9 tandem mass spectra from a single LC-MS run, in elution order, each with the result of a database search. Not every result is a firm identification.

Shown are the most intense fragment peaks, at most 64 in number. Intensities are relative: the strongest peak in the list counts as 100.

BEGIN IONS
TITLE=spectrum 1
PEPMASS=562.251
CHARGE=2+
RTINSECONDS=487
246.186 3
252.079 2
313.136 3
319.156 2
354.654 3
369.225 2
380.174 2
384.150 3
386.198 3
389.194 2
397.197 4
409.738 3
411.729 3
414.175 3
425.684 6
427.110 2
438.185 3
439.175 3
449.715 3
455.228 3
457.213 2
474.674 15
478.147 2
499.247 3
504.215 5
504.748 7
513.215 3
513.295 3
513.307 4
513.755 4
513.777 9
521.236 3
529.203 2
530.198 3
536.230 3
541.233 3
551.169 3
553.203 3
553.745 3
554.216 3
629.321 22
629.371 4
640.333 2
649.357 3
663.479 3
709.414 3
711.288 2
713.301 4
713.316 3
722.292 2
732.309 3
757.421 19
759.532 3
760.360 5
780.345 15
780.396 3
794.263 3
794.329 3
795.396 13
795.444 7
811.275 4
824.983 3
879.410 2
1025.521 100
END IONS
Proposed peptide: no confident match

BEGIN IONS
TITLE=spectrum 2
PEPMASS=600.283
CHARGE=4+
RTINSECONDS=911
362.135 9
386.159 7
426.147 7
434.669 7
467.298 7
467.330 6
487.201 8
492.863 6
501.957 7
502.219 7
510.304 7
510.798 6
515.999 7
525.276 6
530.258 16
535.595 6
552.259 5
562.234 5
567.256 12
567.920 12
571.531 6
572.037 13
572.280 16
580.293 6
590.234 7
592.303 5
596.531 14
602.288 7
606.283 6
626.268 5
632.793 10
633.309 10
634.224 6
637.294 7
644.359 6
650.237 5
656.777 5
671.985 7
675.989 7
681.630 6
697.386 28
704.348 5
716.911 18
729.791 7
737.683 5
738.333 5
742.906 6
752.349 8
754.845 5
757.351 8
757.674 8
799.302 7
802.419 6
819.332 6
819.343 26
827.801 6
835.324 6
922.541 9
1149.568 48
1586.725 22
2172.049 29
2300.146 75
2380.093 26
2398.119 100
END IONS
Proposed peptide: unassigned

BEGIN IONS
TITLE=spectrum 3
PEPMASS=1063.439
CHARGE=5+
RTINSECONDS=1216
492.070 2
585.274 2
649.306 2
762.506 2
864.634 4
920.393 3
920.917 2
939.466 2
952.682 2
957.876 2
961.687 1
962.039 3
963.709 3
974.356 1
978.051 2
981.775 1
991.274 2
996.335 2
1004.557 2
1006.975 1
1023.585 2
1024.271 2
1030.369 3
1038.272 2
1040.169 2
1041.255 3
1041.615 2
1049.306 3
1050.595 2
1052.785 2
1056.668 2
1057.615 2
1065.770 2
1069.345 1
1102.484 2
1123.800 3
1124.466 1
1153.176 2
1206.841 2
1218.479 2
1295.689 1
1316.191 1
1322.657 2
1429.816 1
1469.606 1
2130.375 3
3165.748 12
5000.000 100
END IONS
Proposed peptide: no confident match

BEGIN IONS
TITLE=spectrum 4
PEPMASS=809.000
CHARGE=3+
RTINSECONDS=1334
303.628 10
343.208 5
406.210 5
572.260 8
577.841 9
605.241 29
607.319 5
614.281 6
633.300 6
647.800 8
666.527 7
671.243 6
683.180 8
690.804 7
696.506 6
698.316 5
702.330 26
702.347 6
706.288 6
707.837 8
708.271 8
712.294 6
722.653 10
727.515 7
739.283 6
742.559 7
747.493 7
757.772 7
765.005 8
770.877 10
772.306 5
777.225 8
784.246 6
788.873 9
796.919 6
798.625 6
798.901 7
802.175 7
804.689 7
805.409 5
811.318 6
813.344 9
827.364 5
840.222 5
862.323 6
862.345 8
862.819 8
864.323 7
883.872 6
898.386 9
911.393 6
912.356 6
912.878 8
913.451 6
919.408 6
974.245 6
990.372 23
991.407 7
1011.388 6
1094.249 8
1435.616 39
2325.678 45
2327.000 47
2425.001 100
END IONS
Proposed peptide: no reliable match

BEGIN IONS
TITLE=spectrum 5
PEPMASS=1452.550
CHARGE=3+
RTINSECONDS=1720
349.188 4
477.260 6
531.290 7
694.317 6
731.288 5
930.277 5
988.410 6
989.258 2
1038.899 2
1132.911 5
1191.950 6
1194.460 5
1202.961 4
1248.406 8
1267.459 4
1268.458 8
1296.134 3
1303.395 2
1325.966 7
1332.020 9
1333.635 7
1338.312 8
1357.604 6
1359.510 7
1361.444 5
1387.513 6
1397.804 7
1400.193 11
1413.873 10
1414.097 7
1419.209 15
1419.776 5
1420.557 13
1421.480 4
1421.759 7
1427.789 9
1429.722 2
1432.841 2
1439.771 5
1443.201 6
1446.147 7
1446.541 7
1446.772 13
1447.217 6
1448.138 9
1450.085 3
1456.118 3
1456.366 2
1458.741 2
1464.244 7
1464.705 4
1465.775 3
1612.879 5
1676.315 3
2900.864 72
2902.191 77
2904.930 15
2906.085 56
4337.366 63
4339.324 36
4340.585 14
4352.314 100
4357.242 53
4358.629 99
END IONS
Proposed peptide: not identified

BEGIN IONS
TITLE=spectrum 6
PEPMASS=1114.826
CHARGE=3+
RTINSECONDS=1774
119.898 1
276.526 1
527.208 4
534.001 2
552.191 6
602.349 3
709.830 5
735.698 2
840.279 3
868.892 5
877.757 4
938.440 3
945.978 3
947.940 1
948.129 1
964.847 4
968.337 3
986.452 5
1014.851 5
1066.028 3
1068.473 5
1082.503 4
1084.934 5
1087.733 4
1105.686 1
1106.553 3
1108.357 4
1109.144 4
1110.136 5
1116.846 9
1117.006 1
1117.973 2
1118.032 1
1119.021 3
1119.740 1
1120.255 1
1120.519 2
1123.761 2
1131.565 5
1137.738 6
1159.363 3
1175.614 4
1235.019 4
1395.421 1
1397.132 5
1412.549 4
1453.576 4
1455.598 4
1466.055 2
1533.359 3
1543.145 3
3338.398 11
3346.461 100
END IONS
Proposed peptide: AAGS[Phospho]PSSSDQDEKLPGQDESTAGTSEQNDILK [40%]; alternatively AAGSPS[Phospho]SSDQDEKLPGQDESTAGTSEQNDILK [5%]; alternatively AAGSPSS[Phospho]SDQDEKLPGQDESTAGTSEQNDILK [5%]; alternatively AAGSPSSS[Phospho]DQDEKLPGQDESTAGTSEQNDILK [5%]
Fragment ions, assuming the first: parent-NH3+++ = 1109.144; b14 = 1453.576; y20++ = 1066.028; y5 = 602.349; b9 = 840.279; b10 = 968.337

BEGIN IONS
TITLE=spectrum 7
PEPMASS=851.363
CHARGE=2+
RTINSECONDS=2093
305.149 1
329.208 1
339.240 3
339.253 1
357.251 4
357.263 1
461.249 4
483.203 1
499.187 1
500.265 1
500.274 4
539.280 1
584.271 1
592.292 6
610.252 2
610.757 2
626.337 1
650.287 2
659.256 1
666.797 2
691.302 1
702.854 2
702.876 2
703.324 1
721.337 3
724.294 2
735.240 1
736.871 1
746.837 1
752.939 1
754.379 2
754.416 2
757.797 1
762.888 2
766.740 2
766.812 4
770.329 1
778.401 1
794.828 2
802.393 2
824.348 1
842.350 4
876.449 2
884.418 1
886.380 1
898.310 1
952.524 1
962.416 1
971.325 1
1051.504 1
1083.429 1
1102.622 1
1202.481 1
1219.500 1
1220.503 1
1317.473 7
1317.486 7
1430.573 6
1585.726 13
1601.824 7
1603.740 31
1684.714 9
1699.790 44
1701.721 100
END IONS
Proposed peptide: unknown

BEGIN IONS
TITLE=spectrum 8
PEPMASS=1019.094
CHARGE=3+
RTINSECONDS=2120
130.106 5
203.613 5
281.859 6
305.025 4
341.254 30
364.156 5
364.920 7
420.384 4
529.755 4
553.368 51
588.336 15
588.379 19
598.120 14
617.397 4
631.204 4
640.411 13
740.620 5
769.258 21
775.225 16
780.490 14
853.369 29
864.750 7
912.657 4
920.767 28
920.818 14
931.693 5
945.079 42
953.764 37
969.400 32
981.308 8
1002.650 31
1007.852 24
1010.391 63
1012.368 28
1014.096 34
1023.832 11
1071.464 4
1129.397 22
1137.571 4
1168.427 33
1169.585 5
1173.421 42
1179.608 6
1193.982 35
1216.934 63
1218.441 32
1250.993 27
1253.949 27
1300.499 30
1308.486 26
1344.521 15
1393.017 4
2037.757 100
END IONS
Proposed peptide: LAALALASSENSSS[Phospho]T[Phospho]PEEC[Carbamidomethyl]EEMSEKPK [25%]; alternatively LAALALASSENS[Phospho]SST[Phospho]PEEC[Carbamidomethyl]EEMSEKPK [5%]; alternatively LAALALASSENSSST[Phospho]PEEC[Carbamidomethyl]EEMS[Phospho]EKPK [5%]; alternatively LAALALASSENSS[Phospho]ST[Phospho]PEEC[Carbamidomethyl]EEMSEKPK [5%]
Fragment ions, assuming the first: b6 = 553.368; y22++ = 1308.486; y16++ = 1007.852; y18++ = 1129.397; y5 = 588.336; y14++ = 920.818

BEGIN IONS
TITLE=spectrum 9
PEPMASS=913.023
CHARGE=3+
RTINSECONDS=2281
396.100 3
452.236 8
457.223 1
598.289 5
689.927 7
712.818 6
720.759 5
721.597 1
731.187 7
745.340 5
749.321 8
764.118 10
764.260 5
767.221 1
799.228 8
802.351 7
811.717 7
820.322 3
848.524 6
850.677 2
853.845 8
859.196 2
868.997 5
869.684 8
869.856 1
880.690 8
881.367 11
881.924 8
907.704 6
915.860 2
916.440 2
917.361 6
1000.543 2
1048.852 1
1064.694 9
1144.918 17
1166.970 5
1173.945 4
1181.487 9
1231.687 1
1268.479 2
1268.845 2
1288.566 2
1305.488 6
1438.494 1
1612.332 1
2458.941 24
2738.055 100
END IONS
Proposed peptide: no peptide assigned

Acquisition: The sample derives from Homo sapiens. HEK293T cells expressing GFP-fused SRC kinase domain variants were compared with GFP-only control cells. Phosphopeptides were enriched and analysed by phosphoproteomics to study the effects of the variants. Sample conditions: strain: HEK293T; material: cell lysate; extract: TiO2 phosphopeptide enrichment; genotype: GFP only (control). Proteolysis was carried out with trypsin.